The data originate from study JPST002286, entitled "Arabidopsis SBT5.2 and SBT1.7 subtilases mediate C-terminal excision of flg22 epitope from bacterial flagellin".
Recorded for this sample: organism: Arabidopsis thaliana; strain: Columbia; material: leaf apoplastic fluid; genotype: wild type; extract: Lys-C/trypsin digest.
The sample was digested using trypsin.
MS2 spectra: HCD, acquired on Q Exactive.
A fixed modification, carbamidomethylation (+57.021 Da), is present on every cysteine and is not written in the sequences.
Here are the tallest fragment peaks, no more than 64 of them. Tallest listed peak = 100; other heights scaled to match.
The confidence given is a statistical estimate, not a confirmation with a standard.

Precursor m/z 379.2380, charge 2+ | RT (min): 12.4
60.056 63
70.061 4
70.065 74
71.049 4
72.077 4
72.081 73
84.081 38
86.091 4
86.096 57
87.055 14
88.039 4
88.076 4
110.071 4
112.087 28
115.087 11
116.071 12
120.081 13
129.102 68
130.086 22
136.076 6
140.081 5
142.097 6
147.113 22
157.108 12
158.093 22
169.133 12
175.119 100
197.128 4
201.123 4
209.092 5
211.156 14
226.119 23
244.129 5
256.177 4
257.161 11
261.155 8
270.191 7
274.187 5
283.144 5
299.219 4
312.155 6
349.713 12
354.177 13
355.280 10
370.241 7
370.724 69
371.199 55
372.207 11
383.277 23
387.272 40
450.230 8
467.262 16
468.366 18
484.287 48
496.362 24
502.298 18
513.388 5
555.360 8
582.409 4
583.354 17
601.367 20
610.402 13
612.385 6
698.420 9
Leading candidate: KGANLVR (75%)
Peak identities: {"y1": 175.119, "imm V": 72.081, "prec-NH3++": 370.724, "imm L/I": 86.096, "b4": 371.199, "b5": 484.287, "y3": 387.272, "imm K-NH3": 84.081, "imm R-NH3": 112.087, "y1-NH3": 158.093, "b6": 583.354, "b5-NH3": 467.262, "imm N": 87.055, "b4-NH3": 354.177, "y1-H2O": 157.108, "b3": 257.161, "a6": 555.360, "y3-NH3": 370.241, "y2": 274.187, "y2-H2O": 256.177}